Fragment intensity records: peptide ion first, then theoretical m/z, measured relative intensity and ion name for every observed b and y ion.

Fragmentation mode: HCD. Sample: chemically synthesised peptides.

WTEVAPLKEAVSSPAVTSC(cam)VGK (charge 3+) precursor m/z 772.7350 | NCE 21
x 204.134, RelativeIntensity 6, ann y2 / x 288.134, RelativeIntensity 19, ann b2 /
x 417.177, RelativeIntensity 9, ann b3 / x 459.739, RelativeIntensity 88, ann y9^2 /
x 463.233, RelativeIntensity 6, ann y4 / x 503.255, RelativeIntensity 22, ann y10^2 /
x 516.245, RelativeIntensity 12, ann b4 / x 546.771, RelativeIntensity 9, ann y11^2 /
x 550.265, RelativeIntensity 9, ann y5 / x 563.301, RelativeIntensity 12, ann b10^2 /
x 587.282, RelativeIntensity 19, ann b5 / x 612.835, RelativeIntensity 19, ann b11^2 /
x 651.313, RelativeIntensity 22, ann y6 / x 656.351, RelativeIntensity 9, ann b12^2 /
x 699.867, RelativeIntensity 16, ann b13^2 / x 750.381, RelativeIntensity 16, ann y7 /
x 760.393, RelativeIntensity 3, ann y15^2 / x 783.912, RelativeIntensity 12, ann b15^2 /
x 821.419, RelativeIntensity 9, ann y8 / x 833.446, RelativeIntensity 6, ann b16^2 /
x 865.461, RelativeIntensity 41, ann y17^2 / x 883.970, RelativeIntensity 3, ann b17^2 /
x 900.980, RelativeIntensity 28, ann y18^2 / x 918.471, RelativeIntensity 100, ann y9 /
x 950.514, RelativeIntensity 16, ann y19^2 / x 1005.503, RelativeIntensity 16, ann y10 /
x 1007.501, RelativeIntensity 6, ann b19^2 / x 1015.035, RelativeIntensity 34, ann y20^2 /
x 1065.559, RelativeIntensity 9, ann y21^2 / x 1092.535, RelativeIntensity 34, ann y11 /
x 1125.594, RelativeIntensity 9, ann b10 / x 1224.662, RelativeIntensity 12, ann b11 /
x 1311.694, RelativeIntensity 6, ann b12 / x 1398.726, RelativeIntensity 19, ann b13

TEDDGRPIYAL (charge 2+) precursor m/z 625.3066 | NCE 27
x 132.102, RelativeIntensity 18, ann y1 / x 203.139, RelativeIntensity 31, ann y2 /
x 231.098, RelativeIntensity 50, ann b2 / x 346.124, RelativeIntensity 8, ann b3 /
x 366.202, RelativeIntensity 9, ann y3 / x 386.167, RelativeIntensity 2, ann b7^2 /
x 442.709, RelativeIntensity 9, ann b8^2 / x 461.151, RelativeIntensity 4, ann b4 /
x 524.241, RelativeIntensity 23, ann b9^2 / x 559.759, RelativeIntensity 23, ann b10^2 /
x 576.339, RelativeIntensity 6, ann y5 / x 674.274, RelativeIntensity 15, ann b6 /
x 732.440, RelativeIntensity 1, ann y6 / x 789.462, RelativeIntensity 17, ann y7 /
x 884.411, RelativeIntensity 43, ann b8 / x 904.489, RelativeIntensity 17, ann y8 /
x 1019.516, RelativeIntensity 100, ann y9 / x 1047.474, RelativeIntensity 43, ann b9 /
x 1118.511, RelativeIntensity 23, ann b10 / x 1148.558, RelativeIntensity 4, ann y10

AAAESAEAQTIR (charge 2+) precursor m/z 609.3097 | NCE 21
x 143.081, RelativeIntensity 22, ann b2 / x 175.119, RelativeIntensity 18, ann y1 /
x 214.119, RelativeIntensity 31, ann b3 / x 288.203, RelativeIntensity 11, ann y2 /
x 343.161, RelativeIntensity 47, ann b4 / x 389.251, RelativeIntensity 29, ann y3 /
x 430.193, RelativeIntensity 22, ann b5 / x 438.233, RelativeIntensity 5, ann y8^2 /
x 501.230, RelativeIntensity 25, ann b6 / x 502.754, RelativeIntensity 15, ann y9^2 /
x 517.309, RelativeIntensity 30, ann y4 / x 538.273, RelativeIntensity 64, ann y10^2 /
x 573.791, RelativeIntensity 9, ann y11^2 / x 588.346, RelativeIntensity 52, ann y5 /
x 630.273, RelativeIntensity 21, ann b7 / x 701.310, RelativeIntensity 14, ann b8 /
x 717.389, RelativeIntensity 71, ann y6 / x 788.426, RelativeIntensity 51, ann y7 /
x 829.369, RelativeIntensity 12, ann b9 / x 875.458, RelativeIntensity 100, ann y8 /
x 930.416, RelativeIntensity 7, ann b10 / x 1004.501, RelativeIntensity 29, ann y9 /
x 1043.500, RelativeIntensity 4, ann b11 / x 1075.538, RelativeIntensity 16, ann y10

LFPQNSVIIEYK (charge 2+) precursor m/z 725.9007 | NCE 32
x 147.113, RelativeIntensity 10, ann y1 / x 261.160, RelativeIntensity 7, ann b2 /
x 310.176, RelativeIntensity 28, ann y2 / x 439.219, RelativeIntensity 11, ann y3 /
x 547.298, RelativeIntensity 2, ann y9^2 / x 552.303, RelativeIntensity 15, ann y4 /
x 595.824, RelativeIntensity 100, ann y10^2 / x 665.387, RelativeIntensity 15, ann y5 /
x 669.359, RelativeIntensity 5, ann y11^2 / x 764.455, RelativeIntensity 7, ann y6 /
x 851.487, RelativeIntensity 13, ann y7 / x 965.530, RelativeIntensity 42, ann y8 /
x 1093.589, RelativeIntensity 15, ann y9 / x 1190.642, RelativeIntensity 36, ann y10

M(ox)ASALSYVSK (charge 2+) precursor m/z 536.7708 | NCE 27
x 147.113, RelativeIntensity 11, ann y1 / x 219.080, RelativeIntensity 74, ann b2 /
x 234.145, RelativeIntensity 22, ann y2 / x 306.112, RelativeIntensity 13, ann b3 /
x 333.213, RelativeIntensity 12, ann y3 / x 348.700, RelativeIntensity 3, ann y6^2 /
x 377.149, RelativeIntensity 7, ann b4 / x 427.735, RelativeIntensity 3, ann y8^2 /
x 463.253, RelativeIntensity 3, ann y9^2 / x 490.233, RelativeIntensity 9, ann b5 /
x 496.277, RelativeIntensity 17, ann y4 / x 583.309, RelativeIntensity 38, ann y5 /
x 696.393, RelativeIntensity 33, ann y6 / x 767.430, RelativeIntensity 39, ann y7 /
x 839.397, RelativeIntensity 3, ann b8 / x 854.462, RelativeIntensity 100, ann y8 /
x 925.499, RelativeIntensity 21, ann y9

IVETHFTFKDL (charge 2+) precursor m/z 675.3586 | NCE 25
x 132.102, RelativeIntensity 3, ann y1 / x 213.160, RelativeIntensity 33, ann b2 /
x 247.129, RelativeIntensity 15, ann y2 / x 342.202, RelativeIntensity 9, ann b3 /
x 375.224, RelativeIntensity 17, ann y3 / x 443.250, RelativeIntensity 4, ann b4 /
x 454.237, RelativeIntensity 3, ann y7^2 / x 504.761, RelativeIntensity 8, ann y8^2 /
x 522.292, RelativeIntensity 9, ann y4 / x 552.298, RelativeIntensity 20, ann b9^2 /
x 569.282, RelativeIntensity 29, ann y9^2 / x 580.309, RelativeIntensity 11, ann b5 /
x 609.811, RelativeIntensity 100, ann b10^2 / x 618.817, RelativeIntensity 55, ann y10^2 /
x 623.340, RelativeIntensity 12, ann y5 / x 727.377, RelativeIntensity 14, ann b6 /
x 770.408, RelativeIntensity 16, ann y6 / x 828.425, RelativeIntensity 19, ann b7 /
x 907.467, RelativeIntensity 16, ann y7 / x 975.493, RelativeIntensity 27, ann b8 /
x 1008.515, RelativeIntensity 19, ann y8 / x 1103.588, RelativeIntensity 12, ann b9 /
x 1137.557, RelativeIntensity 45, ann y9 / x 1218.615, RelativeIntensity 2, ann b10 /
x 1236.626, RelativeIntensity 7, ann y10

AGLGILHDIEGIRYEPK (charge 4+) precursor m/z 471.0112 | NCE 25
x 129.066, RelativeIntensity 11, ann b2 / x 147.113, RelativeIntensity 2, ann y1 /
x 242.150, RelativeIntensity 4, ann b3 / x 244.166, RelativeIntensity 23, ann y2 /
x 431.743, RelativeIntensity 4, ann y7^2 / x 452.902, RelativeIntensity 4, ann y11^3 /
x 490.596, RelativeIntensity 13, ann y12^3 / x 528.291, RelativeIntensity 8, ann y13^3 /
x 547.298, RelativeIntensity 100, ann y14^3 / x 552.806, RelativeIntensity 3, ann y9^2 /
x 584.993, RelativeIntensity 55, ann y15^3 / x 604.000, RelativeIntensity 96, ann y16^3 /
x 610.320, RelativeIntensity 10, ann y10^2 / x 678.849, RelativeIntensity 23, ann y11^2 /
x 735.391, RelativeIntensity 18, ann y12^2 / x 791.933, RelativeIntensity 1, ann y13^2 /
x 820.444, RelativeIntensity 8, ann y14^2

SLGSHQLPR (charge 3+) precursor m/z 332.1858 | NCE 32
x 175.119, RelativeIntensity 40, ann y1 / x 201.123, RelativeIntensity 6, ann b2 /
x 272.172, RelativeIntensity 38, ann y2 / x 325.690, RelativeIntensity 58, ann y5^2 /
x 369.206, RelativeIntensity 9, ann y6^2 / x 385.256, RelativeIntensity 40, ann y3 /
x 397.717, RelativeIntensity 21, ann y7^2 / x 454.259, RelativeIntensity 3, ann y8^2 /
x 513.314, RelativeIntensity 100, ann y4 / x 650.373, RelativeIntensity 17, ann y5 /
x 737.405, RelativeIntensity 2, ann y6 / x 794.427, RelativeIntensity 5, ann y7

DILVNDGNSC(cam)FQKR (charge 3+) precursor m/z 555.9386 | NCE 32
x 175.119, RelativeIntensity 18, ann y1 / x 229.118, RelativeIntensity 73, ann b2 /
x 303.214, RelativeIntensity 10, ann y2 / x 342.202, RelativeIntensity 24, ann b3 /
x 413.205, RelativeIntensity 6, ann y6^2 / x 431.272, RelativeIntensity 7, ann y3 /
x 470.227, RelativeIntensity 2, ann y7^2 / x 498.738, RelativeIntensity 42, ann y8^2 /
x 556.251, RelativeIntensity 28, ann y9^2 / x 578.341, RelativeIntensity 14, ann y4 /
x 613.273, RelativeIntensity 100, ann y10^2 / x 662.807, RelativeIntensity 65, ann y11^2 /
x 719.349, RelativeIntensity 51, ann y12^2 / x 738.372, RelativeIntensity 13, ann y5 /
x 825.404, RelativeIntensity 32, ann y6 / x 939.447, RelativeIntensity 10, ann y7 /
x 996.468, RelativeIntensity 35, ann y8 / x 1111.495, RelativeIntensity 25, ann y9 /
x 1225.538, RelativeIntensity 27, ann y10

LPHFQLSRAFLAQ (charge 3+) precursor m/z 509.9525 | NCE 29
x 147.076, RelativeIntensity 82, ann y1 / x 211.144, RelativeIntensity 4, ann b2 /
x 218.114, RelativeIntensity 20, ann y2 / x 348.203, RelativeIntensity 9, ann b3 /
x 490.277, RelativeIntensity 4, ann b8^2 / x 495.271, RelativeIntensity 3, ann b4 /
x 525.796, RelativeIntensity 27, ann b9^2 / x 590.827, RelativeIntensity 2, ann y10^2 /
x 599.330, RelativeIntensity 100, ann b10^2 / x 623.330, RelativeIntensity 3, ann b5 /
x 655.872, RelativeIntensity 86, ann b11^2 / x 659.357, RelativeIntensity 1, ann y11^2 /
x 691.391, RelativeIntensity 57, ann b12^2 / x 707.883, RelativeIntensity 1, ann y12^2 /
x 736.414, RelativeIntensity 2, ann b6 / x 792.436, RelativeIntensity 1, ann y7 /
x 1050.584, RelativeIntensity 2, ann b9 / x 1197.653, RelativeIntensity 4, ann b10